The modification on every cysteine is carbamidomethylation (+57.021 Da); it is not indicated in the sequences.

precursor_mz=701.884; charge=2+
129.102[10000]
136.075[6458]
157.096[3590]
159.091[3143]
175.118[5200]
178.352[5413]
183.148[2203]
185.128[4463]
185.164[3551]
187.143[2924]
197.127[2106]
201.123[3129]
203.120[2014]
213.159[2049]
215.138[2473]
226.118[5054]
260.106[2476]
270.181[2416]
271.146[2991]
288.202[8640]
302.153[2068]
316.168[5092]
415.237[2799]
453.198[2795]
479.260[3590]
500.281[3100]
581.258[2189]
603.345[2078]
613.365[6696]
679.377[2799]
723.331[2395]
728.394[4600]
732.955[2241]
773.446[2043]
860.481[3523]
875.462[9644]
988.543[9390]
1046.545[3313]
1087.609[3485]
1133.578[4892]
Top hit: [+43.0058]-LLSGESGISLIDR, 0.85
Calculated monoisotopic mass: 1401.7464 Da
Share of listed intensity explained: 23%
Bond coverage: 7 of 12
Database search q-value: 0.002
Order taken from the database: G4-E5, G7-I8, S9-D12
Peak assignments: a(1) at 129.102, b(1) at 157.096, y(1) at 175.118, b(2) at 270.181, y(5) at 603.345, y(7) at 773.446, y(8) at 860.481, y(10) at 1046.545, y(11) at 1133.578

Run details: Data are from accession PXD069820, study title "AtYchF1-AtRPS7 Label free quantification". Organism of origin: Arabidopsis thaliana. Total protein from 11-day-old whole seedlings, chloroform-methanol precipitation, urea lysis, DTT/iodoacetamide, overnight tryptic digestion, C18 desalting; label-free LC-MS/MS on an Orbitrap Fusion Lumos. Experimental condition: material: whole seedlings; time: 11 days old. The digestion used trypsin. The spectra come from Orbitrap Fusion Lumos, and fragmentation was by HCD.